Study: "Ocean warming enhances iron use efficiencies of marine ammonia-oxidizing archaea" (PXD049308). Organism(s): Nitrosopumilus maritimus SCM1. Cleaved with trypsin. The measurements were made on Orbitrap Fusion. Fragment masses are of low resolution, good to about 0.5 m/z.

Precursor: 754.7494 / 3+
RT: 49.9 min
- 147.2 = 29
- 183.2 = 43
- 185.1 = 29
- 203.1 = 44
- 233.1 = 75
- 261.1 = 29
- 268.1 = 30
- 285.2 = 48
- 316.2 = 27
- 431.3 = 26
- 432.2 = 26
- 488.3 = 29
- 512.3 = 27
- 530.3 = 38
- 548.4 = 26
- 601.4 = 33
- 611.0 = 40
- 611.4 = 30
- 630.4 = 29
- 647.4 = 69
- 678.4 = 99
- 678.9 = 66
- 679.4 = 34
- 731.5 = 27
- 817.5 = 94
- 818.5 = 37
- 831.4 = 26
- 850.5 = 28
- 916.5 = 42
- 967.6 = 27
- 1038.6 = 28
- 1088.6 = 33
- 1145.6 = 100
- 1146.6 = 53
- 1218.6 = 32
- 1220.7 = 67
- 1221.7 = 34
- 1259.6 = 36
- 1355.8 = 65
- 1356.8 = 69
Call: FLPTYSVVPLGGDVSEIVLEK 90%
Modified residues: none; Elemental formula: C106H168N22O32; Theoretical neutral mass: 2261.2195 Da; Mass error: +3.0 ppm; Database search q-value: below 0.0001; Protein match: Uncharacterized protein (Nmar_1074, A9A4J2); Precursor neutral mass: 2261.226 Da
Fragment annotation:
y1	147.2
y4	488.3
y5	601.4
y7	817.5
y8	916.5
y10	1088.6
y11	1145.6
y13	1355.8
y13(2+)	678.4
b2	261.1
b16(2+)	831.4
a2	233.1
a4	431.3
y7+i	818.5
y11+i	1146.6